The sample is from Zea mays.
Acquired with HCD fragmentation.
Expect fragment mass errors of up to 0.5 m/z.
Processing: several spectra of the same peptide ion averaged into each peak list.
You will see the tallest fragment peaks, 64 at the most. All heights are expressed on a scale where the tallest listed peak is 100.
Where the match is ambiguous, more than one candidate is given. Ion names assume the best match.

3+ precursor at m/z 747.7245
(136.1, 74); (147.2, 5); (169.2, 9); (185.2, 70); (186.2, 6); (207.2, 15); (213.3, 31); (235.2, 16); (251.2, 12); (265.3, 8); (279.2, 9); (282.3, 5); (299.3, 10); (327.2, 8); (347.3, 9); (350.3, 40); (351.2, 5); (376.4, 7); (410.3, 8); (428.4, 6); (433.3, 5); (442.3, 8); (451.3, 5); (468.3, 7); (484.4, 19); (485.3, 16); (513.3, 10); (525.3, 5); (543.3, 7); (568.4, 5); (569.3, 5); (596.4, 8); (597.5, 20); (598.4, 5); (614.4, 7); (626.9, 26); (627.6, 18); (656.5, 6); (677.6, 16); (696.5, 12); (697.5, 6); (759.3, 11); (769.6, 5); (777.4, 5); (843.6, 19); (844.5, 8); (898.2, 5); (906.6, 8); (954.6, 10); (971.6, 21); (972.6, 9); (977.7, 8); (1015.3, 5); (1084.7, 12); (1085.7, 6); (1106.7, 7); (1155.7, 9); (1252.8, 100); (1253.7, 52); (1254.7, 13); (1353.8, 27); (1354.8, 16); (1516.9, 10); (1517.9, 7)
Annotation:
| m/z | ion |
|---|---|
| 136.1 | Imm-Y |
| 147.2 | y1 |
| 185.2 | a2 |
| 213.3 | b2 |
| 299.3 | y5++ |
| 347.3 | y3 |
| 376.4 | b3 |
| 484.4 | y4 |
| 569.3 | y10-H2O++ |
| 597.5 | y5 |
| 598.4 | y5 M+1 |
| 626.9 | y11++ or b11-H2O++ |
| 677.6 | y12++ |
| 696.5 | y6 |
| 697.5 | y6 M+1 |
| 759.3 | y13++ |
| 843.6 | y7 |
| 844.5 | y7 M+1 |
| 898.2 | y15++ |
| 954.6 | y8-NH3 |
| 971.6 | y8 |
| 972.6 | y8 M+1 |
| 1015.3 | y17++ |
| 1084.7 | y9 |
| 1085.7 | y9 M+1 |
| 1155.7 | y10 |
| 1252.8 | y11 |
| 1253.7 | y11 M+1 |
| 1353.8 | y12 |
| 1354.8 | y12 M+1 |
| 1516.9 | y13 |
| 1517.9 | y13 M+1 |
Ranked matches:
- IVYADYYTPAIQFVLHAEK (confidence 99%)
Modified residues: none
Chemical formula: C108H157N23O29
Calculated monoisotopic mass: 2240.1518 Da